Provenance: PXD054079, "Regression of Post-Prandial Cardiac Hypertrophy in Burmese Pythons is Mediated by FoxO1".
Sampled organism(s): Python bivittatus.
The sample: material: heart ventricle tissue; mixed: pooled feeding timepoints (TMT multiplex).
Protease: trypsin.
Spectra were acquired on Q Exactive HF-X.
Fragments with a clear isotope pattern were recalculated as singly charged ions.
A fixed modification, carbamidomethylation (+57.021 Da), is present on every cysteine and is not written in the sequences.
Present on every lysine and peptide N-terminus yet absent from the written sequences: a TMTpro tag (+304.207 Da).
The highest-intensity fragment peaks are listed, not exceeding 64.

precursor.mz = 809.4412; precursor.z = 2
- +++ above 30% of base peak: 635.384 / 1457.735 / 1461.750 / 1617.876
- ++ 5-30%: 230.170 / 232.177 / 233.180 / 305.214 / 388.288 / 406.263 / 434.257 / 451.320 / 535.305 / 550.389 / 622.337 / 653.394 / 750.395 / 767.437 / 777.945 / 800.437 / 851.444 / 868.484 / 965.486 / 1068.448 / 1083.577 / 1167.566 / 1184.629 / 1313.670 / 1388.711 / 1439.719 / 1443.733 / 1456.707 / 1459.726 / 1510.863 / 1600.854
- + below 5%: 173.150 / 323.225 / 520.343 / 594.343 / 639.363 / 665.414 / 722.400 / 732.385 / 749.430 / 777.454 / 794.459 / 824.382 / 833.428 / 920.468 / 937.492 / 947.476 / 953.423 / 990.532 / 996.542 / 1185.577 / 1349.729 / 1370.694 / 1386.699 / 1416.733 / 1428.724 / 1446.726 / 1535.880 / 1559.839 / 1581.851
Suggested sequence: ETSQTNW[+15.9949]K (0.90)
Mods: oxidation on W7; Molecular formula: C58[13C]14H114N14[15N]4O23; Theoretical neutral mass: 1616.8655 Da; Matched intensity: 52%; From protein: Titin (TTN, A0A9F5I8Y1); Taxon: Python bivittatus; Observed mass: 1616.868 Da
Peak labels: 305.214 intact tag | 406.263 a1 | 434.257 b1 | 451.320 y1 | 535.305 b2 | 594.343 a3 | 622.337 b3 | 635.384 y2-H2O | 653.394 y2 | 722.400 a4 | 732.385 b4-H2O | 749.430 y3-H2O | 750.395 b4 | 767.437 y3 | 800.437 p-H2O²⁺ | 833.428 b5-H2O | 851.444 b5 | 868.484 y4 | 937.492 a6 | 947.476 b6-H2O | 965.486 b6 | 996.542 y5 | 1083.577 y6 | 1167.566 b7 | 1184.629 y7 | 1617.876 p